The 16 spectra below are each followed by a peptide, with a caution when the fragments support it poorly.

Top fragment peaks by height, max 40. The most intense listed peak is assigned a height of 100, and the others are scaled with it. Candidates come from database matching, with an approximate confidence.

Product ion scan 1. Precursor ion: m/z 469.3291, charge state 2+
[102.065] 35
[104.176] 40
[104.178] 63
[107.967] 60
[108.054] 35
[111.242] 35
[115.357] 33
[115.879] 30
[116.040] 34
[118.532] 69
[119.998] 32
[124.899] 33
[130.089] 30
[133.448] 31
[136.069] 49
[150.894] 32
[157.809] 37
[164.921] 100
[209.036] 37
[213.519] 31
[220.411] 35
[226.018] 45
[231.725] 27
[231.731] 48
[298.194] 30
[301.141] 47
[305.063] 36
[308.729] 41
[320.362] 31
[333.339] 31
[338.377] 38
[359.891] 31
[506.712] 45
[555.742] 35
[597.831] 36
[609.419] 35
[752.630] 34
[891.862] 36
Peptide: none found
Observed mass: 936.644 Da

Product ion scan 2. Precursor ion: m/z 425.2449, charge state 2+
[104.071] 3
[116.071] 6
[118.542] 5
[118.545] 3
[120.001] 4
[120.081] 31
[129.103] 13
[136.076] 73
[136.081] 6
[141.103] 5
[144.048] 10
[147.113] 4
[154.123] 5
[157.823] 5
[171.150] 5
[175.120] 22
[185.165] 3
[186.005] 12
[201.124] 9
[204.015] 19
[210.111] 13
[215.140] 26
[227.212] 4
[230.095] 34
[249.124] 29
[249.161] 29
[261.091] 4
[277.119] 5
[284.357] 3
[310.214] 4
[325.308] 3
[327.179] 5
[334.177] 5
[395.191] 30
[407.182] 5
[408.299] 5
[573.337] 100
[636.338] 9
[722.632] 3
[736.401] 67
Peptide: unassigned
Observed mass: 848.475 Da

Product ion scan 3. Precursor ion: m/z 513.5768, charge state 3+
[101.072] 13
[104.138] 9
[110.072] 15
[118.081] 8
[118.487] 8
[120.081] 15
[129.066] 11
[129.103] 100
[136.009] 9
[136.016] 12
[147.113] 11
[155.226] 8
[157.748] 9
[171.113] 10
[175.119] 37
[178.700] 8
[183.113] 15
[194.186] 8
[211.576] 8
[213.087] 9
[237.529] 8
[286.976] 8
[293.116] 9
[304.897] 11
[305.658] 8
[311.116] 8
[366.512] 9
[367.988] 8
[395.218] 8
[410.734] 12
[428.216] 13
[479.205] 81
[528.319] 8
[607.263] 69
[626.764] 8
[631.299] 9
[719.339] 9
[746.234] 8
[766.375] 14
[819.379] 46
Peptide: TSC[Carbamidomethyl]RLSGGLGAGSC[Carbamidomethyl]R
Confidence: fairly confident
Source protein: Keratin, type I cytoskeletal 17 (KRT17, Q04695) | Organism: Homo sapiens | Observed mass: 1537.709 Da
Ions assigned: 175.119 is y_1, 479.205 is y_4, 607.263 is y_6, 719.339 is y_14++, 819.379 is b_8

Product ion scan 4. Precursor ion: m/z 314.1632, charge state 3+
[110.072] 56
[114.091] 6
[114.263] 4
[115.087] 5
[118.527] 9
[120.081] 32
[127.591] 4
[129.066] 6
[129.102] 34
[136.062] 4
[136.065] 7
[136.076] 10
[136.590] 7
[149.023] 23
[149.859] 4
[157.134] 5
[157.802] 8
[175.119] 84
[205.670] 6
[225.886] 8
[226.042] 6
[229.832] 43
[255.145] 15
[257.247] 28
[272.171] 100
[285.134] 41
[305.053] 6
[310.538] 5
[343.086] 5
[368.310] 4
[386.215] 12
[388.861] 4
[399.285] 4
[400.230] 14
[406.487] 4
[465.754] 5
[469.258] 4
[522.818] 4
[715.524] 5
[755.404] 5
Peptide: FHQQGAPR
Confidence: tentative
Observed mass: 939.468 Da
Ions assigned: 175.119 is y_1, 272.171 is y_2, 136.590 is y_2++, 400.230 is y_4, 285.134 is b_2, 255.145 is y_2-NH3, 129.066 is int GA, 110.072 is imm. H, 120.081 is imm. F

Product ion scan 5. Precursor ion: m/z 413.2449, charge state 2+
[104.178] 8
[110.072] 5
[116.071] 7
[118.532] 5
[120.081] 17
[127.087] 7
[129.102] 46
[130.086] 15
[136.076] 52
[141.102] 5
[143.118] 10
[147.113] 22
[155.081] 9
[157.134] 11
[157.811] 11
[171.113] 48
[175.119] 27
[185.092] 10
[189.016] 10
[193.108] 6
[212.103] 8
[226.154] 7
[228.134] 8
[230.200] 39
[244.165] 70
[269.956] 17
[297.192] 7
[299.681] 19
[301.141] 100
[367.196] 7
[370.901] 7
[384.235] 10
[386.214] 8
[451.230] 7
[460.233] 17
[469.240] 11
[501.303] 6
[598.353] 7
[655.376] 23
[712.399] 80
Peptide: LGGPGSLPK
Confidence: confident
Source protein: Leucine-rich repeat-containing protein 58 (Lrrc58, Q3UGP9) | Organism: Mus musculus | Observed mass: 824.475 Da
Ions assigned: 147.113 is y_1, 244.165 is y_2, 501.303 is y_5, 598.353 is y_6, 299.681 is y_6++, 655.376 is y_7, 712.399 is y_8, 171.113 is b_2, 228.134 is b_3, 469.240 is b_6, 129.102 is y_1-H2O, 130.086 is y_1-NH3, 226.154 is y_2-H2O, 451.230 is b_6-H2O, 143.118 is a_2, 127.087 is int GP-CO, 155.081 is int GP, 212.103 is int GGP

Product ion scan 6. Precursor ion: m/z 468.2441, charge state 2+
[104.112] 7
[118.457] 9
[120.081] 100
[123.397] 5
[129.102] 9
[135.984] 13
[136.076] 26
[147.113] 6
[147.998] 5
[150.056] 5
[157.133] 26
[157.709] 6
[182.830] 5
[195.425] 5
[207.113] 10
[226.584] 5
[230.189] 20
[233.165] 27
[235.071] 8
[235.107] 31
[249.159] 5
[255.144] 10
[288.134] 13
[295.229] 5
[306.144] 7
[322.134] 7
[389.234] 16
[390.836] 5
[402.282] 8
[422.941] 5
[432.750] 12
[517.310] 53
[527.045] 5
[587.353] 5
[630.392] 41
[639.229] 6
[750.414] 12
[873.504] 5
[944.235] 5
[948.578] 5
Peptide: not identified
Observed mass: 934.474 Da

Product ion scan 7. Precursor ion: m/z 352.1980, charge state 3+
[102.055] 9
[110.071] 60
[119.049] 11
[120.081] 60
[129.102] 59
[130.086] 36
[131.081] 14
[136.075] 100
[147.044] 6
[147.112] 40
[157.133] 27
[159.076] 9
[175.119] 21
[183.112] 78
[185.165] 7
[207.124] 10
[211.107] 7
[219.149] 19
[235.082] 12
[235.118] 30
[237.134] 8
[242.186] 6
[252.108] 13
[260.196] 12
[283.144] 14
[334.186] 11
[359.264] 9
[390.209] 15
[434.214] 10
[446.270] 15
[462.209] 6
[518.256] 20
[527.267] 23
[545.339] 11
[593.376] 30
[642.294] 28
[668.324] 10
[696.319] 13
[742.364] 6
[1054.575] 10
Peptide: [Gln->pyro-Glu]-QVNHPHVIK
Confidence: confident
Source protein: Proto-oncogene tyrosine-protein kinase receptor Ret (Ret, P35546) | Organism: Mus musculus | Observed mass: 1053.572 Da
Ions assigned: 147.112 is y_1, 260.196 is y_2, 359.264 is y_3, 593.376 is y_5, 211.107 is b_2, 462.209 is b_4, 696.319 is b_6, 129.102 is y_1-H2O, 130.086 is y_1-NH3, 242.186 is y_2-H2O, 183.112 is a_2, 434.214 is a_4, 668.324 is a_6, 1054.575 is parent, 334.186 is int PHV, 110.071 is imm. H

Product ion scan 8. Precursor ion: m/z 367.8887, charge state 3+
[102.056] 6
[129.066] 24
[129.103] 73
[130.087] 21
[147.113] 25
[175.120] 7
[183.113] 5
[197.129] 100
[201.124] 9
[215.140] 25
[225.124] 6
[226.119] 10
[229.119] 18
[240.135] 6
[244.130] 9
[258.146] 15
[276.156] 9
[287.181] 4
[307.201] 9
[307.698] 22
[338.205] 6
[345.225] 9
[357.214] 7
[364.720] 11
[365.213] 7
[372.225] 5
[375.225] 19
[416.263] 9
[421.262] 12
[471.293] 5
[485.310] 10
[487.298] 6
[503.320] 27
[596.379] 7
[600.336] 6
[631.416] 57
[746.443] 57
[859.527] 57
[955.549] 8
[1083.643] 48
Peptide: EILDKKVEK
Confidence: confident
Source protein: Heat shock protein HSP 90-beta (Hsp90ab1, P11499) | Organism: Mus musculus | Observed mass: 1100.644 Da
Ions assigned: 147.113 is y_1, 276.156 is y_2, 375.225 is y_3, 503.320 is y_4, 631.416 is y_5, 746.443 is y_6, 859.527 is y_7, 287.181 is y_7+++, 955.549 is b_8, 129.103 is y_1-H2O, 130.087 is y_1-NH3, 258.146 is y_2-H2O, 357.214 is y_3-H2O, 485.310 is y_4-H2O, 307.698 is y_5-NH3++, 364.720 is y_6-H2O++, 365.213 is y_6-NH3++, 421.262 is y_7-H2O++, 225.124 is b_2-H2O, 338.205 is b_3-H2O, 102.056 is a_1, 215.140 is a_2, 201.124 is int LD-CO, 229.119 is int LD, 244.130 is int DK, 372.225 is int DKK, 471.293 is int DKKV

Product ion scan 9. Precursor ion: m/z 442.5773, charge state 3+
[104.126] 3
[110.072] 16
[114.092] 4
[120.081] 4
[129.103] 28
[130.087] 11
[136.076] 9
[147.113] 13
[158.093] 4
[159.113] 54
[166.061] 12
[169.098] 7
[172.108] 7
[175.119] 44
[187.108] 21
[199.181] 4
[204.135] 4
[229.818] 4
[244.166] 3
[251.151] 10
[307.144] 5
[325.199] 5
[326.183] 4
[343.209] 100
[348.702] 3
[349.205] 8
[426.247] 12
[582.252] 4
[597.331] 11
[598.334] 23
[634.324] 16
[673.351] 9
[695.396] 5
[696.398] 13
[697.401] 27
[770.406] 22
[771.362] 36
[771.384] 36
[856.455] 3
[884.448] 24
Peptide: KPQESSNLVPAR
Confidence: fairly confident
Source protein: FLYWCH-type zinc finger-containing protein 1 (Flywch1, Q8CI03) | Organism: Mus musculus | Observed mass: 1324.710 Da
Ions assigned: 175.119 is y_1, 343.209 is y_3, 172.108 is y_3++, 771.362 is b_7, 884.448 is b_8, 158.093 is y_1-NH3, 325.199 is y_3-H2O, 326.183 is y_3-NH3, 169.098 is b_3-NH3++, 856.455 is a_8

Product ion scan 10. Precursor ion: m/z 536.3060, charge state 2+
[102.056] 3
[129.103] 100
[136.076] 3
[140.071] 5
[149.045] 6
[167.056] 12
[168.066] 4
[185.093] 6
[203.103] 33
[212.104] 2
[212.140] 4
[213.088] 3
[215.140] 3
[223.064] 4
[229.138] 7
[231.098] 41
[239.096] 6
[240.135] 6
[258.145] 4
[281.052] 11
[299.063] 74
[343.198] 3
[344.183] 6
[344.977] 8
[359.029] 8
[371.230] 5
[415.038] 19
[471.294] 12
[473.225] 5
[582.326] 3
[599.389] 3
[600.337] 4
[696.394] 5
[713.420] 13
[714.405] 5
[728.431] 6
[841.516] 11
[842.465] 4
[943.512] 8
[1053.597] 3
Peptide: none found
Observed mass: 1070.597 Da

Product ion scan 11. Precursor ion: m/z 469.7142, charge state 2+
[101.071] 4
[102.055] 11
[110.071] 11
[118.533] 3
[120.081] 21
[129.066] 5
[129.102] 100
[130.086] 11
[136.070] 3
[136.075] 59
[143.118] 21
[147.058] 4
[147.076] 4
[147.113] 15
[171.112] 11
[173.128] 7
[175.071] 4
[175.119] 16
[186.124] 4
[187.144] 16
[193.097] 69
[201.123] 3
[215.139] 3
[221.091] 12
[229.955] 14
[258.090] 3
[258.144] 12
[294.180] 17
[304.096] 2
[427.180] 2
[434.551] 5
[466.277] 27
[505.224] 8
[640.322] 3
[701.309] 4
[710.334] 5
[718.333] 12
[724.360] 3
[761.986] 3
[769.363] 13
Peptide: GYNVNDEK
Confidence: tentative
Observed mass: 937.414 Da
Ions assigned: 147.113 is y_1, 505.224 is y_4, 718.333 is y_6, 221.091 is b_2, 129.102 is y_1-H2O, 130.086 is y_1-NH3, 258.144 is y_2-H2O, 701.309 is y_6-NH3, 193.097 is a_2, 102.055 is imm. E, 136.075 is imm. Y

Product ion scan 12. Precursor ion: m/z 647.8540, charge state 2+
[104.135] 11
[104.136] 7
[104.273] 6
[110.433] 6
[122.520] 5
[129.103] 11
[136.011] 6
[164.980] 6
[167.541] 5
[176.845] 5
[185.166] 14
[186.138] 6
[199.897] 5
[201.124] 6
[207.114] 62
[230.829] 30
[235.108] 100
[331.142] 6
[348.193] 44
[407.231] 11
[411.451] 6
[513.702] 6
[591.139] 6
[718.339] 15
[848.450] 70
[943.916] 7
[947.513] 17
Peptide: SFLVGSAAQSLSK
Confidence: leaning
Observed mass: 1293.693 Da
Ions assigned: 848.450 is y_9, 947.513 is y_10, 235.108 is b_2, 348.193 is b_3, 129.103 is y_1-H2O, 207.114 is a_2, 201.124 is int SL

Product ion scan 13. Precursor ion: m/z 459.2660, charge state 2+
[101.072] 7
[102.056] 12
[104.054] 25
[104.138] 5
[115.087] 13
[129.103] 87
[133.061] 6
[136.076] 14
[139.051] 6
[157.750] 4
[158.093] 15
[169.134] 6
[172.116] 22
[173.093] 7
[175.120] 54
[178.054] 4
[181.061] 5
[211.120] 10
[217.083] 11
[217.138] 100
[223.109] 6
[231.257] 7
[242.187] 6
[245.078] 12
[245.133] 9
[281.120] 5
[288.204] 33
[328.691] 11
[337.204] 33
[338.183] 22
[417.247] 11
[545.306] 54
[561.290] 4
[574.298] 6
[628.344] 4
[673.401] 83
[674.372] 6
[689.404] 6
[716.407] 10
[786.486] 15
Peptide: MLKQELR
Confidence: confident
Source protein: ATP-dependent RNA helicase DDX24 (Ddx24, Q9ESV0) | Organism: Mus musculus | Observed mass: 916.517 Da
Ions assigned: 175.120 is y_1, 288.204 is y_2, 417.247 is y_3, 545.306 is y_4, 673.401 is y_5, 337.204 is y_5++, 786.486 is y_6, 245.133 is b_2, 158.093 is y_1-NH3, 328.691 is y_5-NH3++, 217.138 is a_2, 242.187 is int LK, 101.072 is imm. Q, 102.056 is imm. E, 104.054 is imm. M

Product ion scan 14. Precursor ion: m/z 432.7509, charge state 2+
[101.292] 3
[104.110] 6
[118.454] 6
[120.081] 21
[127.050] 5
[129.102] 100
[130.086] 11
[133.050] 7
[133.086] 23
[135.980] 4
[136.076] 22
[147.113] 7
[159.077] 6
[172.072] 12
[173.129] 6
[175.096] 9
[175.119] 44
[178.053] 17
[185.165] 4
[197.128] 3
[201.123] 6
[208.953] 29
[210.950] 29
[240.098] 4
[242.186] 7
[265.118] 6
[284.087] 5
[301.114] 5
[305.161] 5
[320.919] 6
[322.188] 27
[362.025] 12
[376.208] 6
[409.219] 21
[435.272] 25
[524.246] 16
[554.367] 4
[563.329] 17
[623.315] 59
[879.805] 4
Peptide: LKVDSFR
Confidence: confident
Source protein: Proteasome activator complex subunit 3 (Psme3, P61290) | Organism: Mus musculus | Observed mass: 863.487 Da
Ions assigned: 175.119 is y_1, 322.188 is y_2, 409.219 is y_3, 524.246 is y_4, 623.315 is y_5, 376.208 is y_6++, 242.186 is b_2, 305.161 is y_2-NH3, 120.081 is imm. F

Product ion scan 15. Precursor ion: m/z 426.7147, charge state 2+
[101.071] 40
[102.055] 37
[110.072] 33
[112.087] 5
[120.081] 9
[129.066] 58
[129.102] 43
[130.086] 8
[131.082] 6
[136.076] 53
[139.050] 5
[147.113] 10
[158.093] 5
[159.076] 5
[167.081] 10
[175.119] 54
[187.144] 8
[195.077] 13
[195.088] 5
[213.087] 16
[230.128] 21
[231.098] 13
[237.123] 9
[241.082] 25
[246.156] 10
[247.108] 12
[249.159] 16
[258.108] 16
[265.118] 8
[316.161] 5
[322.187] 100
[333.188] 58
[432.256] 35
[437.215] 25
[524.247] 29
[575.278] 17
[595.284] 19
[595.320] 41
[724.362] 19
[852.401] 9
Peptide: GAEYVSAR
Confidence: confident
Source protein: Splicing factor 3B subunit 1 (Sf3b1, Q99NB9) | Organism: Mus musculus | Observed mass: 851.415 Da
Ions assigned: 175.119 is y_1, 246.156 is y_2, 333.188 is y_3, 432.256 is y_4, 595.320 is y_5, 724.362 is y_6, 129.066 is b_2, 258.108 is b_3, 158.093 is y_1-NH3, 316.161 is y_3-NH3, 101.071 is a_2, 131.082 is int SA-CO, 159.076 is int SA, 102.055 is imm. E, 112.087 is imm. R-NH3, 136.076 is imm. Y

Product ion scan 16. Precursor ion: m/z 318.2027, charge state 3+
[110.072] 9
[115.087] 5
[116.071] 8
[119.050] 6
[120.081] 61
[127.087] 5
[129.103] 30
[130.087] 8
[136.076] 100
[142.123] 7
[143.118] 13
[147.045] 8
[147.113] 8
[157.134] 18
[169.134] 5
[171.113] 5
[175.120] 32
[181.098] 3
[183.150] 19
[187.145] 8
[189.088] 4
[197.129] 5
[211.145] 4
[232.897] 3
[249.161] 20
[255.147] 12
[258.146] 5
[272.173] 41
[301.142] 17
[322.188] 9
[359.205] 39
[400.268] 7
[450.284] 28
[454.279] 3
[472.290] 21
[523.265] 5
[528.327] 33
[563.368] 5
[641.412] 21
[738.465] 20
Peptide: ITPIQKPR
Confidence: confident
Source protein: SWI/SNF-related matrix-associated actin-dependent regulator of chromatin subfamily A member 4 (Smarca4, Q3TKT4) | Organism: Mus musculus | Observed mass: 951.586 Da
Ions assigned: 175.120 is y_1, 272.173 is y_2, 400.268 is y_3, 528.327 is y_4, 641.412 is y_5, 738.465 is y_6, 255.147 is y_2-NH3, 197.129 is b_2-H2O, 187.145 is a_2

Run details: Sample organism: Mus musculus. Proteins were subjected to digestion with trypsin. Which instrument? Q Exactive HF. Fragments with a clear isotope pattern were recalculated as singly charged ions.